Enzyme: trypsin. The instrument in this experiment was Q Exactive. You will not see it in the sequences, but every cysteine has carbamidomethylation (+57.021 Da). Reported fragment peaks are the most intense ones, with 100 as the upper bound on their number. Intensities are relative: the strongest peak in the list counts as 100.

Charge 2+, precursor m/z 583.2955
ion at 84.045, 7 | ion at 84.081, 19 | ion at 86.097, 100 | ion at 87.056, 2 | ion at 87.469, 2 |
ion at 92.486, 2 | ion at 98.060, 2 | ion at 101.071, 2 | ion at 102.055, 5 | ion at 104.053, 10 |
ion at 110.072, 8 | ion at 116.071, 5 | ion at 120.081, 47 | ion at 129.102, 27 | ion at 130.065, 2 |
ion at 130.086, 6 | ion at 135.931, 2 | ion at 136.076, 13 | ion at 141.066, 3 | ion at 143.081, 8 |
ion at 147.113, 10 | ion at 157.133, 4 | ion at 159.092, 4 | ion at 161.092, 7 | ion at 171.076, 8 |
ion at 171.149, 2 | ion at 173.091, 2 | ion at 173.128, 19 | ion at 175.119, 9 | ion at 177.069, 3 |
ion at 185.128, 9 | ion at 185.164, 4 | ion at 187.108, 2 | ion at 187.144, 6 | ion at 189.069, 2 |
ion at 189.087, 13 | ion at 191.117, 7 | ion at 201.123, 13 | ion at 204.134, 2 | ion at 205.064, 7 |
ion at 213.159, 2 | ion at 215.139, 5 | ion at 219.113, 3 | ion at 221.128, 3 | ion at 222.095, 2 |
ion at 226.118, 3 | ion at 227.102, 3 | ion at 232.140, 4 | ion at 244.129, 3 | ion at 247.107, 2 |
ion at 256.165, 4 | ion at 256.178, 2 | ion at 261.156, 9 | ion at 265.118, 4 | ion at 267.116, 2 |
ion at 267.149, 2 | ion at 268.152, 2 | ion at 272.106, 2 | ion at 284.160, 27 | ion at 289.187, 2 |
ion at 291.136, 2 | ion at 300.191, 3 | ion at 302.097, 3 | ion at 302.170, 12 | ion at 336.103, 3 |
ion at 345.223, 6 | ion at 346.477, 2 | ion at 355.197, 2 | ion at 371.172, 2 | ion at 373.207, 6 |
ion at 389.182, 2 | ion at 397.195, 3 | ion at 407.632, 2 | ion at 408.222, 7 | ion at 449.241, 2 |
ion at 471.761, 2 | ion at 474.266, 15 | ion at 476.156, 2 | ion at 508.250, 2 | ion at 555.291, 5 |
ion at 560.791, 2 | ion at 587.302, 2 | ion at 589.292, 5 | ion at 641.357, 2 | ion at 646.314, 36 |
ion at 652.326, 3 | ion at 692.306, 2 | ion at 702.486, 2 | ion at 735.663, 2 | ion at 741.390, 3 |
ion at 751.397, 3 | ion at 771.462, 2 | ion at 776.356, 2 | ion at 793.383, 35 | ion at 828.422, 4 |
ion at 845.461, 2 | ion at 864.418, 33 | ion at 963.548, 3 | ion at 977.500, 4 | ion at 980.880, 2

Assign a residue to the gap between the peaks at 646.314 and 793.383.
It works out to 147.069, which fits phenylalanine (F) (residue mass 147.068).

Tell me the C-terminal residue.
R = arginine.

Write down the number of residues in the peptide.
Number of residues: 11.

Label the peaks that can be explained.
  84.045 Imm-E-18
  86.097 Imm-L/I
  102.055 Imm-E
  120.081 Imm-F
  157.133 int(IA-28)
  161.092 a2
  171.076 b2-18
  175.119 y1
  185.128 int(IA)
  187.144 int(TI-28)
  189.087 b2
  191.117 int(AF-28)
  215.139 int(TI)
  219.113 int(AF)
  232.140 y2
  284.160 b3-18
  302.097 int(GDE)
  302.170 b3
  345.223 y3
  355.197 b4-18
  373.207 b4
  397.195 y7^2+
  474.266 y4
  589.292 y5
  646.314 y6
  776.356 y7-17
  793.383 y7
  864.418 y8
  977.500 y9

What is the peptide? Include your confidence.
STIAFGDELGR (prob. 0.99)
Looks chimeric with: TVVLVGYDAVK (2+, m/z 582.34): y1 147.113, b2 201.123, b3 300.191, y6 652.326, y7 751.397, y9 963.548